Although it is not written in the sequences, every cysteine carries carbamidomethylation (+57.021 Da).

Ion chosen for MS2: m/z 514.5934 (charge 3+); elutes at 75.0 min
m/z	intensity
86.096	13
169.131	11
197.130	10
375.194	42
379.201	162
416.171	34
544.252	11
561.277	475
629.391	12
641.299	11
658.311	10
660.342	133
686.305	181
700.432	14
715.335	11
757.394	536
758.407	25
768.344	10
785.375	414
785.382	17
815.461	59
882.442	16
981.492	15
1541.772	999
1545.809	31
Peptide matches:
#1 MFHVGNVPVWAER (firm)
Mods: none; Molecular formula: C71H104N20O17S; Theoretical neutral mass: 1540.7609 Da; Mass error: -1.6 ppm; Explained intensity: 62%; Bonds covered: 6 of 12; Observed mass: 1540.758 Da
Explained peaks: 375.194 [y3] | 379.201 [y6++] | 416.171 [b3] | 544.252 [y4-NH3] | 561.277 [y4] | 658.311 [a6] | 660.342 [y5] | 686.305 [b6] | 757.394 [y6] | 768.344 [b7-NH3] | 785.375 [b7] | 981.492 [b9]

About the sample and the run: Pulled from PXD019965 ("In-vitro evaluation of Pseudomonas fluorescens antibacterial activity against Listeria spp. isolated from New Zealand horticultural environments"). The sample comes from Pseudomonas fluorescens. Protease for the digest: trypsin. Data acquired on TripleTOF 6600.